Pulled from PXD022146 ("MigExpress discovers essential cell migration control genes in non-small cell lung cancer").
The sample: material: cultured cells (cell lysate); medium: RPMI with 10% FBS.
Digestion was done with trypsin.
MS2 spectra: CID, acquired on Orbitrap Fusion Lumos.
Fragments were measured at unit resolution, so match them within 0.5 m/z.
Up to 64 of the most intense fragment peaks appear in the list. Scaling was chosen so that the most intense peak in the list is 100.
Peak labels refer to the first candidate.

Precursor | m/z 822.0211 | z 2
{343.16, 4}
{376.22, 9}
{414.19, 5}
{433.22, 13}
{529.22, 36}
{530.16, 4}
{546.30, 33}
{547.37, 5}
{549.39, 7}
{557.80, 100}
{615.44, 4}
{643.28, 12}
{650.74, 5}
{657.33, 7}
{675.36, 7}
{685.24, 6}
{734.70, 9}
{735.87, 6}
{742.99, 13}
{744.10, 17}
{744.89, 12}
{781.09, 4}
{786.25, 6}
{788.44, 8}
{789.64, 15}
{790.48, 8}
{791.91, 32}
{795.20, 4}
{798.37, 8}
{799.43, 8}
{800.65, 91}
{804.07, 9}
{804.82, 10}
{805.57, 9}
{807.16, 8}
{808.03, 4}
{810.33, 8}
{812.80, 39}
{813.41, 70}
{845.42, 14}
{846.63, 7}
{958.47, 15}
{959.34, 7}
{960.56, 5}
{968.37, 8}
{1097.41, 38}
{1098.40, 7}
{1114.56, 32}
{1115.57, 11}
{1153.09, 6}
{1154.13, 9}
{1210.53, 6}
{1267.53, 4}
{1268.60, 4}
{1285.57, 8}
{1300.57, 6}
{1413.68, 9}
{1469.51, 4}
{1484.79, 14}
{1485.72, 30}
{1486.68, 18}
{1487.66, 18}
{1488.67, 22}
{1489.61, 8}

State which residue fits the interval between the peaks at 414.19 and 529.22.
That is a gap of 115.03, so it matches aspartate (D) (residue mass 115.03).

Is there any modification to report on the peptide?
Yes, the peptide is modified: a TMT 6/10/11-plex tag on the N-terminus and a TMT 6/10/11-plex tag on K11.

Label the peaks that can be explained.
376.22 is y1; 433.22 is y2; 546.30 is y3; 675.36 is y4; 788.44 is y5; 845.42 is y6; 958.47 is y7; 1114.56 is y8; 557.80 is y8(2+); 615.44 is y9(2+); 1300.57 is y10; 650.74 is y10(2+); 343.16 is b1; 414.19 is b2; 529.22 is b3; 685.24 is b4; 798.37 is b5; 968.37 is b7; 1210.53 is b9; 1267.53 is b10; 812.80 is prec-H2O(2+); 530.16 is b3 13C; 547.37 is y3 13C; 959.34 is y7 13C; 1115.57 is y8 13C; 1268.60 is b10 13C

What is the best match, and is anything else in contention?
[TMT6plex]-IADRLGLELGK[TMT6plex] (0.99)

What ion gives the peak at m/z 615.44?
At m/z 615.44 the ion is y9(2+), which denotes the last 9 residues (DRLGLELGK), charge 2+.

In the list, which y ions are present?
y1, y2, y3, y4, y5, y6, y7, y8, y9 and y10.

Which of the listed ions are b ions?
b1, b2, b3, b4, b5, b7, b9 and b10.